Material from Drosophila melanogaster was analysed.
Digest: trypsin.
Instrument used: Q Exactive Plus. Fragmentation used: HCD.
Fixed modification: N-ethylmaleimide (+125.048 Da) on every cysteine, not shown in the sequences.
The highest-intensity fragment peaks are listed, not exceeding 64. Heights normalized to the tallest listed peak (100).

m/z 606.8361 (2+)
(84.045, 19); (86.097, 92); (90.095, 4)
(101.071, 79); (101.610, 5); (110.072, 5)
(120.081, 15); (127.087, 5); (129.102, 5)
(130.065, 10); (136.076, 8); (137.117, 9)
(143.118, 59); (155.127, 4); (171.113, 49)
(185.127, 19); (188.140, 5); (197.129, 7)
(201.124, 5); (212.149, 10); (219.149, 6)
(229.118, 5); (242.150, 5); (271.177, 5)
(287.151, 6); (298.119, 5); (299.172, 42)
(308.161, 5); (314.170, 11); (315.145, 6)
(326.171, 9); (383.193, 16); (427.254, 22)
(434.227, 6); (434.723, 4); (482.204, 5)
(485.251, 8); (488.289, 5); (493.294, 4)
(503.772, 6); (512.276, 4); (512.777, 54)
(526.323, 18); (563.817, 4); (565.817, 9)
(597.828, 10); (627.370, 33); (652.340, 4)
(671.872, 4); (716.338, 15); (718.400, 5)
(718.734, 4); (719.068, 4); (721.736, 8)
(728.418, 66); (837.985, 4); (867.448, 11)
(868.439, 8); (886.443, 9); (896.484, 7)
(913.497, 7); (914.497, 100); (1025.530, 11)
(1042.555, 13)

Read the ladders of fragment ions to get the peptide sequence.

The precursor sits at m/z 606.8361 with charge 2+, so the neutral mass is 1211.658 Da.

y ladder (C-terminus first), start = water + proton (19.018):
y1 185.127: +166.109 = R(+10.01)
y2 314.170: +129.043 = E
y3 427.254: +113.084 = L/I
y4 526.323: +99.069 = V
y5 627.370: +101.047 = T
y6 728.418: +101.048 = T
y7 914.497: +186.079 = W
y8 1042.555: +128.058 = Q
Step from the final y ion to the whole peptide (MH+): 170.11 = a gap that may be A + V, or G + L/I (this step gives no order)

The b-ion series, read from the N-terminus, with a start of 1.007 (one proton):
b2 171.113: +170.106 = a gap that may be A + V, or G + L/I (this step gives no order)
b3 299.172: +128.059 = Q
b4 485.251: +186.079 = W

Putting the steps together: <gap 170.106>QWTTVLER(+10.01). This is not a full sequence. Any L could be I.

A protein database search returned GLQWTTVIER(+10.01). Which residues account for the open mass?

170.106 = GL (calculated 170.106)
The whole peptide comes to 1211.654 Da, against 1211.658 measured.

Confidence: very strong, 99%
Labelled peaks: 84.045 [Imm-E-H2O], 86.097 [Imm-L/I], 101.071 [Imm-Q], 143.118 [a2], 171.113 [b2], 185.127 [y1], 201.124 [internal TV], 242.150 [internal LQ], 271.177 [a3], 287.151 [internal QW-CO], 299.172 [b3], 314.170 [y2], 315.145 [internal QW], 427.254 [y3], 485.251 [b4], 512.777 [y8-H2O 2+], 526.323 [y4], 597.828 [prec-H2O 2+], 627.370 [y5], 728.418 [y6], 896.484 [y7-H2O], 914.497 [y7], 1025.530 [y8-NH3], 1042.555 [y8]